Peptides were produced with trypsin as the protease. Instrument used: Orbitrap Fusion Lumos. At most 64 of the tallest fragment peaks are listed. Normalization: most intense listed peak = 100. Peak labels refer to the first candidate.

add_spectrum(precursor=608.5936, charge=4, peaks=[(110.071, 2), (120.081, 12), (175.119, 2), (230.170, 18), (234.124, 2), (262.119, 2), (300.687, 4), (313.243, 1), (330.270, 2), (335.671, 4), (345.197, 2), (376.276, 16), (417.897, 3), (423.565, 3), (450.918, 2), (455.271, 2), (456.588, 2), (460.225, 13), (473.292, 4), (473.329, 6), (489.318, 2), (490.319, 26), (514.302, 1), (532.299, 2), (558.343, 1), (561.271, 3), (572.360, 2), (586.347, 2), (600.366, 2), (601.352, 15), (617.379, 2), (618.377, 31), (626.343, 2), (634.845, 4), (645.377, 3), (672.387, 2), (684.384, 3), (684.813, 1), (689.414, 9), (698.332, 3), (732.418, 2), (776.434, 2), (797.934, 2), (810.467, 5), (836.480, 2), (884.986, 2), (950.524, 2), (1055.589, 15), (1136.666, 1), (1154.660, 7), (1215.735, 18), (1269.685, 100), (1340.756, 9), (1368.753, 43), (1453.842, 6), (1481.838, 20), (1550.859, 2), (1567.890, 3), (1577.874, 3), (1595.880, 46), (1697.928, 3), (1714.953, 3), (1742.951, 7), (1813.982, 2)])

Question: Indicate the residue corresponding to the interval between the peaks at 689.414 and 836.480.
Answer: Subtraction gives 147.066, which matches the residue mass of phenylalanine (F) (147.068).

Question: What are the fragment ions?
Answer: 376.28 is y1 | 490.32 is y2 | 618.38 is y3 | 689.41 is y4 | 836.48 is y5 | 950.52 is y6 | 345.20 is b1 | 460.23 is b2 | 561.27 is b3 | 698.33 is b4 | 1055.59 is b5 | 1154.66 is b6 | 1269.69 is b7 | 1368.75 is b8 | 1481.84 is b9 | 1595.88 is b10 | 1742.95 is b11 | 1813.98 is b12 | 473.29 is y2-17 | 600.37 is y3-18 | 601.35 is y3-17 | 672.39 is y4-17 | 626.34 is b7-18^2 | 732.42 is b9-18^2 | 1577.87 is b10-18 | 1340.76 is a8 | 1453.84 is a9 | 1567.89 is a10 | 1714.95 is a11 | 234.12 is NF-28 internal | 262.12 is NF internal | 572.36 is K[TMT6plex]VD internal | 110.07 is H immonium | 120.08 is F immonium | 230.17 is cleaved tag

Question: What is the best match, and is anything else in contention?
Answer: [TMT6plex]-DDTHK[TMT6plex]VDVINFAQNK[TMT6plex]
How sure: 99%

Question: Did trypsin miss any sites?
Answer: Count: 1. Location: after K5.

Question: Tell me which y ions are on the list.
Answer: y1, y2, y3, y4, y5 and y6.

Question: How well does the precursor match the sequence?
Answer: Since the calculated m/z is 608.5942, the error works out to -0.9 ppm.

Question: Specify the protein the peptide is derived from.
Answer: Protein transport protein sec16 (SEC16A, A0A8I3RUA0), residues 1505 to 1519; number of other genes with the same peptide: 3.